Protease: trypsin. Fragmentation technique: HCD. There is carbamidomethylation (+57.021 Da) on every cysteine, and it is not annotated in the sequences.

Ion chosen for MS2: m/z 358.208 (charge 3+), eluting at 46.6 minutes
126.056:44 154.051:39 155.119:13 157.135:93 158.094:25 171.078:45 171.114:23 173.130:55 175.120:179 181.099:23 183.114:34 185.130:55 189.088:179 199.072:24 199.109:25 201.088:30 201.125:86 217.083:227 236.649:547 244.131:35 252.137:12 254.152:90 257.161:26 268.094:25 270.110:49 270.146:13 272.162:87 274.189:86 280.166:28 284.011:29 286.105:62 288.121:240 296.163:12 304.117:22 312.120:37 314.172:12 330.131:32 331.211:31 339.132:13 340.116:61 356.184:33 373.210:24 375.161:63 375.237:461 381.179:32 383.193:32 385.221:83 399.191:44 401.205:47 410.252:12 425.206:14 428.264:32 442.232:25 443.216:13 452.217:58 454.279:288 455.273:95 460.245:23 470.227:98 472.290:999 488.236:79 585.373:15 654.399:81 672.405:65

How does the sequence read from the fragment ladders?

From precursor m/z 358.208 and charge 3+, the neutral mass comes to 1071.602 Da.

y series from the C-terminal end, starting value H2O + H+ (19.018):
y1 175.120: +156.102 = R
y2 274.189: +99.069 = V
y3 375.237: +101.048 = T
y4 472.290: +97.053 = P
y5 585.373: +113.083 = L/I
y6 672.405: +87.032 = S
The last y ion falls 400.20 short of MH+, which corresponds to a gap, left open

Here is the b series, read from the N-terminus and starting from a proton (1.007):
b2 217.083: +216.076 = possibly D + T, or E + S (order not shown)
b3 288.121: +71.038 = A
b4 401.205: +113.084 = L/I
b5 488.236: +87.031 = S

These steps get as far as {216.076}ALSLPTVR, leaving the gaps open. L stands for leucine or isoleucine, which have the same mass.

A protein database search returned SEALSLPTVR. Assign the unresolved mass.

216.076 = SE (calculated 216.075)
The peptide's calculated mass is 1071.592 Da.

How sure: very high
Fragment matches:
ion	m/z
internal AL-CO	157.135
y1-NH3	158.094
internal PT-CO	171.114
internal LS-CO	173.130
y1	175.120
internal PT-H2O	181.099
internal LS-H2O	183.114
internal AL	185.130
a2	189.088
b2-H2O	199.072
internal PT	199.109
internal EA	201.088
internal LS	201.125
b2	217.083
y4^2	236.649
internal ALS-H2O	254.152
y2-NH3	257.161
b3-H2O	270.110
internal ALS	272.162
y2	274.189
b3	288.121
internal EAL-H2O	296.163
internal EAL	314.172
a4	373.210
y3	375.237
b4-H2O	383.193
b4	401.205
y4-H2O	454.279
a5	460.245
b5-H2O	470.227
y4	472.290
b5	488.236
y5	585.373
y6-H2O	654.399
y6	672.405